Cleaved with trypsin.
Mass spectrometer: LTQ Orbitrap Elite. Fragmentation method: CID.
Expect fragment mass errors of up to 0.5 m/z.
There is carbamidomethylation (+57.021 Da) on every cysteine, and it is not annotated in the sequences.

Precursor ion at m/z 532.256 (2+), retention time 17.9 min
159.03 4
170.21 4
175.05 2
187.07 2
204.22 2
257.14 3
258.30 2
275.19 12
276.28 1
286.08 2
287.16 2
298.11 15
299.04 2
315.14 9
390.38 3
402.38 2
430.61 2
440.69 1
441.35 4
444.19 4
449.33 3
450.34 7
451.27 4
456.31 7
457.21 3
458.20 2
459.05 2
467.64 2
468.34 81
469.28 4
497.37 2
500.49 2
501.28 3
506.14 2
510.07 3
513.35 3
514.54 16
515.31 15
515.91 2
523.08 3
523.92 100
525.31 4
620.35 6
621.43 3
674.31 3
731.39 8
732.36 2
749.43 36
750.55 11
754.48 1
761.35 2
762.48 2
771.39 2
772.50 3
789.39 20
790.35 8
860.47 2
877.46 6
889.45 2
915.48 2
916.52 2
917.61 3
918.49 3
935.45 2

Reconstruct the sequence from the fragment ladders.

For the precursor at m/z 532.256 in charge state 2+, the neutral mass is 1062.497 Da.

y series from the C-terminal end, starting value H2O + H+ (19.018):
y2 275.19: +256.17 = a mass that would fit K/Q + K/Q
y3 390.38: +115.19 = D
y5 620.35: +229.97 = possibly D + D, or E + T, or M + V
y6 749.43: +129.08 = E
y7 877.46: +128.03 = K/Q
MH+ - last y ion: 186.04 = W

b ladder from the N-terminus, baseline proton = 1.007:
b2 315.14: +314.13 = possibly K/Q + W
b3 444.19: +129.05 = E
b5 674.31: +230.12 = possibly D + D, or E + T, or M + V
b6 789.39: +115.08 = D
Mass difference, last b ion to MH+ minus H2O: 256.10 = a mass that would fit K/Q + K/Q

What the steps support is W(K/Q)E[gap 230.12]D[gap 256.17]; they leave the rest open.

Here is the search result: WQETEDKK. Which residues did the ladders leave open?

TE accounts for the 230.12 gap (calc. 230.090).
KK accounts for the 256.17 gap (calc. 256.190).
Calculated mass 1062.498 Da; observed 1062.497 Da.

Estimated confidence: 99%
Peak annotations: 257.14 (y2-H2O) | 275.19 (y2) | 298.11 (b2-NH3) | 315.14 (b2) | 390.38 (y3) | 444.19 (b3) | 501.28 (y4-H2O) | 620.35 (y5) | 621.43 (y5 iso1) | 674.31 (b5) | 731.39 (y6-H2O) | 749.43 (y6) | 750.55 (y6 iso1) | 761.35 (a6) | 789.39 (b6) | 790.35 (b6 iso1) | 877.46 (y7) | 889.45 (a7)